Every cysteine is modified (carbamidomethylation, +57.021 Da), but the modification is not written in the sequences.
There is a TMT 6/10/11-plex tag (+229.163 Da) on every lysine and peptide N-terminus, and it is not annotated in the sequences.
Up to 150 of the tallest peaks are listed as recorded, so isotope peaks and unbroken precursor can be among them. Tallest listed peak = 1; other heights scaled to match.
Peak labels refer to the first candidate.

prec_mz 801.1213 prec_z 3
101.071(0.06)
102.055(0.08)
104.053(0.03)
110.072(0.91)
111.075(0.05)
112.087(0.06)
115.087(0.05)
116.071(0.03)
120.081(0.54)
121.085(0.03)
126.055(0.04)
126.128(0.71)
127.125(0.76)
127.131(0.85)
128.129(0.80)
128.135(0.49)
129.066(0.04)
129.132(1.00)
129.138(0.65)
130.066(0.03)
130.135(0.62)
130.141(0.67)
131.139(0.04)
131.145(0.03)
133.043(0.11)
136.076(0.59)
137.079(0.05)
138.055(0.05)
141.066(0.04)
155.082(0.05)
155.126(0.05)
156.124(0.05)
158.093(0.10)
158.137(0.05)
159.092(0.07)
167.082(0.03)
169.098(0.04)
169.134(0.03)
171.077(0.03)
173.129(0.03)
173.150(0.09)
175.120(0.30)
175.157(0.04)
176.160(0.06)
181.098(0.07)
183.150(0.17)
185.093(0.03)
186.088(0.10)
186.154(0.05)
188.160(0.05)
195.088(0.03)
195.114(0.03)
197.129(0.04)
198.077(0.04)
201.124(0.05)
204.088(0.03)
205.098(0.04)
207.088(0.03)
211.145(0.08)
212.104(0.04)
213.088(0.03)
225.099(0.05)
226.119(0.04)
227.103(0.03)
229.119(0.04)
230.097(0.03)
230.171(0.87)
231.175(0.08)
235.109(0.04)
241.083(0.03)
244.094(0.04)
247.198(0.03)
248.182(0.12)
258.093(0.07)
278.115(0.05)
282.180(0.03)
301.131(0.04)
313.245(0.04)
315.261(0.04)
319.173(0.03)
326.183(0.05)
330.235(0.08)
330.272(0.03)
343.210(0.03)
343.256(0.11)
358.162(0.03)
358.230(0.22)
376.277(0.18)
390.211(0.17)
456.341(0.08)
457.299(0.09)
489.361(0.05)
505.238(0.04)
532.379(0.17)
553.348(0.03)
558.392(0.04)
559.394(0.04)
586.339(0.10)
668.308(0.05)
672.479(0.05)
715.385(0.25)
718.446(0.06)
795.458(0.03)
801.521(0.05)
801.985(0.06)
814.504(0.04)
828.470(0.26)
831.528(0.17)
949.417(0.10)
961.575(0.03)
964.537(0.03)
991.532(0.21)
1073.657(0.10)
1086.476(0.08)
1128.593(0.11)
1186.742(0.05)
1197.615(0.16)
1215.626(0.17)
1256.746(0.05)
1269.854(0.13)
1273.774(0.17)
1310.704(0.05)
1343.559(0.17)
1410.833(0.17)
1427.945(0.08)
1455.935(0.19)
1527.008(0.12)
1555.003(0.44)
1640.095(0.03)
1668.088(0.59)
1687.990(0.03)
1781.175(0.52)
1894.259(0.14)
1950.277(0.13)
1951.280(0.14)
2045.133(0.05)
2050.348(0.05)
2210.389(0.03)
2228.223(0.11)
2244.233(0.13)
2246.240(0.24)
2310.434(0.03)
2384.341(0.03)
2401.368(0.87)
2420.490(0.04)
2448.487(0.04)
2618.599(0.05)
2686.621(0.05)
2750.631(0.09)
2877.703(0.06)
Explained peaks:
* 175.120 = y1 +R
* 532.379 = y2 +K
* 718.446 = y4 +GE
* 831.528 = y5 +L
* 1073.657 = y7 +LE
* 1186.742 = y8 +L
* 1273.774 = y9 +S
* 1410.833 = y10 +H
* 358.230 = b1 +Q
* 457.299 = b2 +V
* 586.339 = b3 +E
* 715.385 = b4 +E
* 828.470 = b5 +L
* 991.532 = b6 +Y
* 1128.593 = b7 +H
* 1215.626 = b8 +S
* 158.093 = y1-NH3
* 814.504 = y5-NH3
* 1256.746 = y9-NH3
* 1197.615 = b8-H2O
* 1310.704 = b9-H2O
* 330.235 = a1
* 2401.368 = precursor
* 358.162 = int VEE
* 101.071 = immonium Q
* 102.055 = immonium E
* 110.072 = immonium H
* 112.087 = immonium R-NH3
* 136.076 = immonium Y
* 230.171 = whole tag
* 126.128 = reporter ion
* 127.125 = reporter ion
* 127.131 = reporter ion
* 128.129 = reporter ion
* 128.135 = reporter ion
* 129.132 = reporter ion
* 129.138 = reporter ion
* 130.135 = reporter ion
* 130.141 = reporter ion
* 131.139 = reporter ion
* 131.145 = reporter ion
* 111.075 = immonium H isotope
* 137.079 = immonium Y isotope
* 231.175 = whole tag isotope
Assignment: QVEELYHSLLELGEKR - near certain, 99%
PTMs: only the fixed ones
Precursor error: +0.1 ppm
Matched intensity: 62%
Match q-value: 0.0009
Taxon: Homo sapiens

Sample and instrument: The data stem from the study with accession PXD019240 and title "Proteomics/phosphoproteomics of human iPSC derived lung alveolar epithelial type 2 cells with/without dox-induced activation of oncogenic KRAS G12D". Sample origin: Homo sapiens. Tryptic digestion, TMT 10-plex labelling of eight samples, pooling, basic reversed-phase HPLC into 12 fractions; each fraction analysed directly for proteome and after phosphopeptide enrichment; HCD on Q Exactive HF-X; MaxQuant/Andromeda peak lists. Protease used: trypsin. Instrument: Q Exactive HF-X. Fragments with a clear isotope pattern were recalculated as singly charged ions.